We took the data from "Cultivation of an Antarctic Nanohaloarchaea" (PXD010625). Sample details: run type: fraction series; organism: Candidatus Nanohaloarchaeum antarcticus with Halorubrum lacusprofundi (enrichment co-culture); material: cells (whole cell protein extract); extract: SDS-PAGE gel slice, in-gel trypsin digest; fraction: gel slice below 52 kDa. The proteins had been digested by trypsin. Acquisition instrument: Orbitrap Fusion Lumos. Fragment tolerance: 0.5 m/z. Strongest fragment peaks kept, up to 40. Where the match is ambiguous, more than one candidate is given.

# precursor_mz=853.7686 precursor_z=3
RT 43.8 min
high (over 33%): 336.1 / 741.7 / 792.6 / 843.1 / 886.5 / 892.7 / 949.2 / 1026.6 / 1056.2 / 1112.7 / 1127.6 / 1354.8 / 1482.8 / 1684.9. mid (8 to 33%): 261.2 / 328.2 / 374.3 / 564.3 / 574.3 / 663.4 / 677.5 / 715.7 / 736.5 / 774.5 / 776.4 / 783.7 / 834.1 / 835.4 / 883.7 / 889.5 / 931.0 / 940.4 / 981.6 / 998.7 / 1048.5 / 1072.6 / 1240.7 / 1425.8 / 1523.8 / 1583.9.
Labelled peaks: 261.2: y3+; 374.3: y4+; 574.3: y6+; 774.5: y8+; 889.5: y9+; 1026.6: y10+; 1127.6: y11+; 1240.7: y12+; 1354.8: y13+; 1425.8: y14+; 1482.8: y15+; 741.7: y15++; 1583.9: y16+; 792.6: y16++; 1684.9: y17+; 843.1: y17++; 892.7: y18++; 949.2: y19++; 998.7: y20++; 1056.2: y21++; 1112.7: y22++; 336.1: b3+; 564.3: b5+; 663.4: b6+; 776.4: b7+; 783.7: y16-H2O++; 834.1: y17-H2O++; 883.7: y18-H2O++
Putative peptide: DGYIDVLVTTGANLTHDSIEAIGGK
Confidence: 0.99
Modifications: none
Formula: C111H179N29O40
Theoretical neutral mass: 2558.2864 Da
Precursor mass error: -1.0 ppm
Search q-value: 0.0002
Order not fixed by the main ion series: D1-Y3, S18-I19, E20-A21, G23-K25